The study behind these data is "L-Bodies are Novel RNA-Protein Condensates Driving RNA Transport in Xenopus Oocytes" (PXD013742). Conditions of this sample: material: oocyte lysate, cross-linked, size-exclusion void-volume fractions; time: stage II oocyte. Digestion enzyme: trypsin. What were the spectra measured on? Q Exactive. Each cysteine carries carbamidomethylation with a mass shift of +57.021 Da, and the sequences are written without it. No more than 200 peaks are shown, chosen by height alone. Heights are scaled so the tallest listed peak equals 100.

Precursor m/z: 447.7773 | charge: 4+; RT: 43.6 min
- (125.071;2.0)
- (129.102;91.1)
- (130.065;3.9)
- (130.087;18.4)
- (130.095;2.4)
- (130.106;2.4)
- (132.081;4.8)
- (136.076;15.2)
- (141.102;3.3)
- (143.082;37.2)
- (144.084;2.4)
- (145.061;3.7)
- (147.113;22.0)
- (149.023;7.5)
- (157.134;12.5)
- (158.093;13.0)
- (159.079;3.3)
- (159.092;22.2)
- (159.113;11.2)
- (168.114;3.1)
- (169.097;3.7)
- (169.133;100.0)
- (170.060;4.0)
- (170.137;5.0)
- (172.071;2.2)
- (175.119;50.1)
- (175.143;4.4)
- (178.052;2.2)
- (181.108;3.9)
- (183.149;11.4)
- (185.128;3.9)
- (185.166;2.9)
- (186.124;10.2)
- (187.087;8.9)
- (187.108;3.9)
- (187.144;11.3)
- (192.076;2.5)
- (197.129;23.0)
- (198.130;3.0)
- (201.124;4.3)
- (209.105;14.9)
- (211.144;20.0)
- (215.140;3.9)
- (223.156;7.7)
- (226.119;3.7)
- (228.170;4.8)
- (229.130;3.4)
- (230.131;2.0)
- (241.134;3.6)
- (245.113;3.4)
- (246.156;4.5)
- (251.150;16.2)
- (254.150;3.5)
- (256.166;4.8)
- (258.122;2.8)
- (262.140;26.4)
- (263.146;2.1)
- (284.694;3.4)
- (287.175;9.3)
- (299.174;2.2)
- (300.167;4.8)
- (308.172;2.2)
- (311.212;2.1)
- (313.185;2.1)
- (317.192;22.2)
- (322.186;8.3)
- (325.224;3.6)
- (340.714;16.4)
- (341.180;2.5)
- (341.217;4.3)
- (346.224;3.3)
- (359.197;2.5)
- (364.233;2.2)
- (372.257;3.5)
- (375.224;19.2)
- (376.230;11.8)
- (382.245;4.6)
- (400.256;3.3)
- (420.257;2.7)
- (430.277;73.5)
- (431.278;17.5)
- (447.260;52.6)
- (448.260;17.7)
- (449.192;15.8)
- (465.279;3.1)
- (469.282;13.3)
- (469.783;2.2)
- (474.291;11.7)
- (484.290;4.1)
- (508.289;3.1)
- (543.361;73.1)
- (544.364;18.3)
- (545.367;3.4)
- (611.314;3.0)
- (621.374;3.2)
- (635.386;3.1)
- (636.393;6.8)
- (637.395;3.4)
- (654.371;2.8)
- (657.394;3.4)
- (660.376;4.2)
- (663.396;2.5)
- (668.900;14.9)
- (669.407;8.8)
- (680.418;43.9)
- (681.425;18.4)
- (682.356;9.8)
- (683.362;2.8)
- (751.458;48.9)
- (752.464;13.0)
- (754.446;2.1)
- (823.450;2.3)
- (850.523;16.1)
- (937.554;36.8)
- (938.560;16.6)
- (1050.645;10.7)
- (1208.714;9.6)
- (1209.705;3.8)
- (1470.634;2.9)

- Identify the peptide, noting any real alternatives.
  AALPVKGTISVAHLLAAR
ID confidence: 0.99

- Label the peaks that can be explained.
  125.07  b2-H2O+
143.08  b2+
144.08  b2+ iso1
157.13  internal AL-CO
158.09  y1-NH3+
159.11  internal SV-CO
169.10  internal SV-H2O
169.13  internal PV-CO
170.14  internal PV-CO iso1
175.12  y1+
181.11  internal AH-CO
183.15  internal LP-CO
185.13  internal AL
186.12  internal KG
187.11  internal SV
187.14  internal TI-CO
197.13  internal PV
198.13  internal PV iso1
201.12  internal IS
209.11  internal AH
211.14  internal LP
215.14  internal TI
223.16  internal HL-CO
228.17  a3+
229.13  y2-NH3+
246.16  y2+
251.15  internal HL
256.17  b3+
300.17  y3-NH3+
308.17  internal VAH
317.19  y3+
322.19  internal AHL
325.22  internal PVK
340.71  y6++
341.22  y6++ iso1
364.23  internal HLL
382.25  internal PVKG
400.26  internal KGTI
430.28  y4+
431.28  y4+ iso1
469.28  y9++
469.78  y9++ iso1
543.36  y5+
544.36  y5+ iso1
545.37  y5+ iso2
663.40  y6-NH3+
668.90  y13++
669.41  y13++ iso1
680.42  y6+
681.43  y6+ iso1
751.46  y7+
752.46  y7+ iso1
850.52  y8+
937.55  y9+
938.56  y9+ iso1
1050.65  y10+
1208.71  y12+